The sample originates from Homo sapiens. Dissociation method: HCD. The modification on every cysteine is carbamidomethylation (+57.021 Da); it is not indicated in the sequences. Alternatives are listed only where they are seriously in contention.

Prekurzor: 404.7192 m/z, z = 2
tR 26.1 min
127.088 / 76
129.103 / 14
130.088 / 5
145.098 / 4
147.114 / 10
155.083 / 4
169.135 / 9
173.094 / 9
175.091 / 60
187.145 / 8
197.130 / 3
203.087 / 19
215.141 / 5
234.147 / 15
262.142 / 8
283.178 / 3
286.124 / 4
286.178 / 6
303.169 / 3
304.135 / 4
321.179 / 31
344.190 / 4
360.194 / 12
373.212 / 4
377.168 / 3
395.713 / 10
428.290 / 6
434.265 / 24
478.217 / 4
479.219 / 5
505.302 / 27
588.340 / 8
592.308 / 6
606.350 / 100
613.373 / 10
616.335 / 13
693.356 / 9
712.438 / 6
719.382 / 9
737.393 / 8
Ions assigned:
y1	147.114
y2	234.147
y3	321.179
y4	434.265
y5	505.302
y6	606.350
y7	737.393
b2	203.087
b3	304.135
y1-H2O	129.103
y1-NH3	130.088
y3-H2O	303.169
y6-H2O	588.340
y7-H2O	719.382
y7-H2O++	360.194
b3-H2O	286.124
a2	175.091
parent-H2O++	395.713
int(TA-CO)	145.098
int(TA-H2O)	155.083
int(TA)	173.094
int(TAL)	286.178
int(TALS)	373.212
Top hit: AMTALSSK
Estimated confidence: 0.99
Modified residues: none
Formula: C33H61N9O12S
Calculated monoisotopic mass: 807.4160 Da
Precursor error: +9.6 ppm
Protein: T-complex protein 1 subunit eta (CCT7, Q99832)
Location: 159-166
Organism: Homo sapiens
Neutral mass: 807.424 Da
Residues whose order the peaks leave open: none